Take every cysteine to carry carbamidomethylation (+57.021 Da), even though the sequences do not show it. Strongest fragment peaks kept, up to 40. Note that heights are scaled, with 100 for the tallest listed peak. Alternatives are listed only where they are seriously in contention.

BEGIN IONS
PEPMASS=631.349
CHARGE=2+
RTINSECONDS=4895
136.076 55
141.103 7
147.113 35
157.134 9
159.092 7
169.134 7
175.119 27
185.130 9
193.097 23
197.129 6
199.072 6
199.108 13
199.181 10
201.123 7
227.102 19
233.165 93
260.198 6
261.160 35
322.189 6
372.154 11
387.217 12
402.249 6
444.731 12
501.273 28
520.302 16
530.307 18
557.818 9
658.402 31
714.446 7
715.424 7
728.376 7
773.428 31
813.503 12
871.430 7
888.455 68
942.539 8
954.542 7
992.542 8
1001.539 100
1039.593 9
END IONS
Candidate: FIIDDKQNLR
Posterior probability: 99%
Modified residues: none
Theoretical neutral mass: 1260.6826 Da
Share of listed intensity explained: 60%
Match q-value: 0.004
Protein: thioredoxin-dependent peroxiredoxin (692638, A0A8R2G729)
Protein's organism: Bombyx mori
Precursor neutral mass: 1260.683 Da
Residues whose order the peaks leave open: N8-L9
Labelled peaks:
175.119 y1
233.165 a2
261.160 b2
387.217 y6^2
402.249 y3
444.731 y7^2
501.273 y8^2
530.307 y4
557.818 y9^2
658.402 y5
773.428 y6
871.430 y7-17
888.455 y7
1001.539 y8

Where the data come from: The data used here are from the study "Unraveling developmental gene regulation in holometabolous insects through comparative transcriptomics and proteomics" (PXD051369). Origin (species): Bombyx mori. Developmental time course of the silkworm Bombyx mori covering egg, larval, pupal and adult stages, profiled by paired proteomics and 3' RNA-seq from the same whole-animal samples. Five pooled replicates per timepoint were measured by label-free single-shot proteomics to characterise stage-specific protein dynamics and compare them with transcripts and with Drosophila melanogaster. Sample details: material: whole animal; time: egg, freshly laid (white); stage: egg. The protease used was trypsin. Note that the data were acquired on Orbitrap Exploris 480 with HCD fragmentation.